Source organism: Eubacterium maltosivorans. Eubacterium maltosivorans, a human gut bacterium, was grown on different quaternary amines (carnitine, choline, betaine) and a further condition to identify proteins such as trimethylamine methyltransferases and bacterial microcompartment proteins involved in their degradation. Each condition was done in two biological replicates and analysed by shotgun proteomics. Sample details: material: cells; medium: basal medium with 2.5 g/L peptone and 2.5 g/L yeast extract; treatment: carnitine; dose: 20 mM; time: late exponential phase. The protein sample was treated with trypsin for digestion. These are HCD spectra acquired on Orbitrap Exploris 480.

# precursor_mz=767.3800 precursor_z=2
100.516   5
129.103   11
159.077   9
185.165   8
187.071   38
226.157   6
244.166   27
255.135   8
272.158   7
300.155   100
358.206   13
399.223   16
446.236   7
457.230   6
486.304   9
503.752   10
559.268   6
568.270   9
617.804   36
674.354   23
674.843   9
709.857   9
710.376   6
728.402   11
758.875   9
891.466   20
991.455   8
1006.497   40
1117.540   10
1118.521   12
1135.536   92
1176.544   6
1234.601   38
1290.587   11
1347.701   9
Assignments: 129.103 = y1-H2O, 159.077 = a2, 187.071 = b2, 244.166 = y2, 272.158 = a3, 300.155 = b3, 358.206 = y3, 399.223 = b4, 446.236 = y7^2, 457.230 = internal LVED, 486.304 = y4, 503.752 = y8^2, 559.268 = y9-H2O^2, 568.270 = y9^2, 617.804 = y10^2, 674.354 = y11^2, 709.857 = y12^2, 728.402 = y6, 758.875 = parent-NH3^2, 891.466 = y7, 1006.497 = y8, 1117.540 = y9-H2O, 1118.521 = y9-NH3, 1135.536 = y9, 1176.544 = b10, 1234.601 = y10, 1290.587 = b11, 1347.701 = y11
Top candidate: DALVEDYNQKNPK
Chance of being right: 99%
Other candidates: n/a
Elemental formula: C66H104N18O24
Mass error: -1.1 ppm
Cleavages seen: 10 of 12
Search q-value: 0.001
Organism: Eubacterium maltosivorans
Observed mass: 1532.745 Da
Termini: one end was not made by the enzyme